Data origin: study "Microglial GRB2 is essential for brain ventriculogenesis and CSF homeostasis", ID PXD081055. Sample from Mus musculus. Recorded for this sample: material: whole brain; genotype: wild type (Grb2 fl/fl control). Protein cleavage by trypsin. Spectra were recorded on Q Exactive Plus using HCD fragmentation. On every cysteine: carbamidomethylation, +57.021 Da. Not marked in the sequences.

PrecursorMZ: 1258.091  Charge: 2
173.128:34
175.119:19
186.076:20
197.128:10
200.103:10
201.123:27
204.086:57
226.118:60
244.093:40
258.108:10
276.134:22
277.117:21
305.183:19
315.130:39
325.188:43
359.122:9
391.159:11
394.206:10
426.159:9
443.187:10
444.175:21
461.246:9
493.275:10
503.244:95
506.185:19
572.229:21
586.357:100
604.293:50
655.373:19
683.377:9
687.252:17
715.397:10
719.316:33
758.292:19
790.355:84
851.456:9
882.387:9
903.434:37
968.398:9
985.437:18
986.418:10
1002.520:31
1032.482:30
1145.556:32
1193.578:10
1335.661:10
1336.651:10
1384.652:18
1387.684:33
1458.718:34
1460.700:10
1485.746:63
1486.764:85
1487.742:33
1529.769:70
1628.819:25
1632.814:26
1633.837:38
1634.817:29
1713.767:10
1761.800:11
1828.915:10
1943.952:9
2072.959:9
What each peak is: y5 (503.244), y6 (604.293), y7 (719.316), y8 (790.355), y9 (903.434), y10 (1032.482), y11 (1145.556), y13 (1387.684), y14 (1458.718), y15 (1529.769), y16 (1628.819), y18 (1828.915), y19 (1943.952), y20 (2072.959), b2 (244.093), b3 (315.130), b4 (443.187), b5 (572.229), b6 (687.252), b7 (758.292), b9 (986.418), b4-NH3 (426.159), b9-H2O (968.398), internal QA (200.103), internal QE (258.108)
Plausible peptides:
  DQAQEDAQ[+0.9840]VAAEILEIADTPSGDK [0.95]
Chemical formula: C104H167N27O45; Explained intensity: 43%; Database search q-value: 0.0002; Source protein: Annexin A6 (Anxa6, P14824); Species: Mus musculus; Precursor neutral mass: 2514.167 Da